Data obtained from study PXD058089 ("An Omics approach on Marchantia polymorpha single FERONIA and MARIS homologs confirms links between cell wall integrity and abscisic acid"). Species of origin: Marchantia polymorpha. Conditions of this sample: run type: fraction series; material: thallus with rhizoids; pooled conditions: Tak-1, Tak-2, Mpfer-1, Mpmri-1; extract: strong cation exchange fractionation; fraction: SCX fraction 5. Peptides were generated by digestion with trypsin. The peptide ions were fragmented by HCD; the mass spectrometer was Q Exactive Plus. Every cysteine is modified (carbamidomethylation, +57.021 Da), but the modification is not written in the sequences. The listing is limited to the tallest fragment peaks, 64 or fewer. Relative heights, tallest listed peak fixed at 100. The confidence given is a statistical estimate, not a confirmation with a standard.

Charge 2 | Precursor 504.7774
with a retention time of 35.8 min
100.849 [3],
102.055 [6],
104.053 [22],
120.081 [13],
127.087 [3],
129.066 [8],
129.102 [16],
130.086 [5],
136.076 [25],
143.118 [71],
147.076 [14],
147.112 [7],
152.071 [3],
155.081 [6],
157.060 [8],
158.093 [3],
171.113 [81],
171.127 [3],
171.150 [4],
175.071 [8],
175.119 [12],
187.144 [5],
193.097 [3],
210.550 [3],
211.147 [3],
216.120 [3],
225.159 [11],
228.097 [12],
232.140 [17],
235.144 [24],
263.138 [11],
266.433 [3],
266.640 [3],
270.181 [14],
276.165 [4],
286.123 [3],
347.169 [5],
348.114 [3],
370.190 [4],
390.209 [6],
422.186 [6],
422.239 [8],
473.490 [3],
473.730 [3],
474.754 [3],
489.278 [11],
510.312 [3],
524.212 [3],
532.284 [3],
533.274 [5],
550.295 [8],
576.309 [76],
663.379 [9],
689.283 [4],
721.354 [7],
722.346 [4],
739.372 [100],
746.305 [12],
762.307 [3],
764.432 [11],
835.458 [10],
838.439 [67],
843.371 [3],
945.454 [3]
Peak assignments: y(6) at 739.372, b(2) at 171.113, y(5) at 576.309, a(2) at 143.118, y(7) at 838.439, Y immonium at 136.076, int VY-CO at 235.144, b(3) at 270.181, y(1) at 175.119, int VY at 263.138, y(4) at 489.278, y(6)-H2O at 721.354, y(3) at 390.209, y(6)-NH3 at 722.346, y(2) at 276.165, y(6)++ at 370.190, y(1)-NH3 at 158.093
Top candidate: AVVYSVNTR
Chance of being right: 99%
Runners-up: n/a
Modifications: none; Molecular formula: C44H73N13O14; Monoisotopic mass: 1007.5400 Da; Error: +0.3 ppm; Explained intensity: 63%; Precursor neutral mass: 1007.540 Da
Another precursor seems to contribute: SSATIQFQK (2+, m/z 505.27): y(1) at 147.112, b(2) at 175.071, y(3) at 422.239, y(4) at 550.295, y(5) at 663.379, y(6) at 764.432